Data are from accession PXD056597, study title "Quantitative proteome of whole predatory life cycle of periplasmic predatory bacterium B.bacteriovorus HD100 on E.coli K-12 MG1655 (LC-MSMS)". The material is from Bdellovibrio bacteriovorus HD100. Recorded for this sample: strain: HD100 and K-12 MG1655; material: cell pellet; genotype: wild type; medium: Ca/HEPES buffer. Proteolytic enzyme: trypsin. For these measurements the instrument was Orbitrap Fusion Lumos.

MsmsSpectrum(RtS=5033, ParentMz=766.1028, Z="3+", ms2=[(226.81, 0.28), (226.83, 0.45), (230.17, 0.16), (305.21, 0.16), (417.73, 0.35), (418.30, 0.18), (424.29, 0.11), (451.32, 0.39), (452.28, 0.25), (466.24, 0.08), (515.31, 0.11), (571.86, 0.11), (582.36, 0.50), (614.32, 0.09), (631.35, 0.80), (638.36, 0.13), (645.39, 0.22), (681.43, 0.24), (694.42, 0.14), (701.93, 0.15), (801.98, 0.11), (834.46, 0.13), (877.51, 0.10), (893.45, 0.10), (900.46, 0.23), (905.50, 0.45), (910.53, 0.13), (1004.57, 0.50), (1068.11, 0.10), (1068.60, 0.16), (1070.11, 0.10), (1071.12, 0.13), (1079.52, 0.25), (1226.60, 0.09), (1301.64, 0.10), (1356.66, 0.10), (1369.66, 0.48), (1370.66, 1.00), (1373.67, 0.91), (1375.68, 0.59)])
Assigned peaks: whole tag (305.21), b_1 (418.30), y_1 (451.32), y_2 (582.36), b_4-H2O (645.39), y_3 (681.43), b_6 (834.46), a_7 (877.51), b_7 (905.50), y_5 (910.53), b_8 (1004.57)
Proposed peptide: (tmtpro)-LTGSNGAVPVWTQVMK(tmtpro) - very strong
Mods: a TMTpro tag on the N-terminus and a TMTpro tag on K16
Intensity explained: 28%
Taxon: Bdellovibrio bacteriovorus
Measured neutral mass: 2295.287 Da
Likely co-fragmented peptide: (tmtpro)-FWFDNATGLR, 2+, precursor 765.90. Ions: y_6 (631.35), b_2 (638.36), y_8 (893.45), b_4 (900.46), y_9 (1079.52)